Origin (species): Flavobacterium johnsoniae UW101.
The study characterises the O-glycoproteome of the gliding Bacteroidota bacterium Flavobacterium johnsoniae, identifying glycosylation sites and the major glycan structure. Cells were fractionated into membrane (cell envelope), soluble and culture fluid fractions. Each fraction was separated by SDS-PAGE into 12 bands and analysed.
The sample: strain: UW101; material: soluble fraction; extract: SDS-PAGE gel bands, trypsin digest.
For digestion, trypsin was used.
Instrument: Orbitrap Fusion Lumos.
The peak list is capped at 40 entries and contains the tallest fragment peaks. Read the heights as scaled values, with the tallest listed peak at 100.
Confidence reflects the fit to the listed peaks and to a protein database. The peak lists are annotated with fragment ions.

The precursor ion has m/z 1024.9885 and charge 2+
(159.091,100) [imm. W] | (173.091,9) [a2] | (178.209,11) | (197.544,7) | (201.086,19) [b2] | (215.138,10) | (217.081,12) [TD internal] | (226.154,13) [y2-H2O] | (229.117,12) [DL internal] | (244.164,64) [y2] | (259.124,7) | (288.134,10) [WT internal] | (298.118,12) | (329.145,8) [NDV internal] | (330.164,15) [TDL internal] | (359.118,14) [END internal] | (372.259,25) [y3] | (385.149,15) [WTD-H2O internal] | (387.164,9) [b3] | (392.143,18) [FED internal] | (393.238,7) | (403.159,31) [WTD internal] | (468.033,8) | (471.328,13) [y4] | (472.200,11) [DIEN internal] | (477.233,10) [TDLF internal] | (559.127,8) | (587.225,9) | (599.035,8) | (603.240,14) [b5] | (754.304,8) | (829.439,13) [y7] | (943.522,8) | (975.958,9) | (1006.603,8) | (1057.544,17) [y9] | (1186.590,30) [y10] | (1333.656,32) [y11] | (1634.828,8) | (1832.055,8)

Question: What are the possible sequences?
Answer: AEWTDLFEDIENDVKPK - high

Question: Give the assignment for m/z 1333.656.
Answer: m/z 1333.656 represents y11, namely the last 11 residues (FEDIENDVKPK), charge 1+.

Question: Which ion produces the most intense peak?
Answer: Peak at m/z 159.091, assigned imm. W: the immonium ion of tryptophan.

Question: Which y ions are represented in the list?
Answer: y2, y3, y4, y7, y9, y10 and y11.

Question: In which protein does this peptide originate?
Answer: Carbohydrate-binding domain-containing protein (Fjoh_2035, A5FIA0), residues 56 to 72.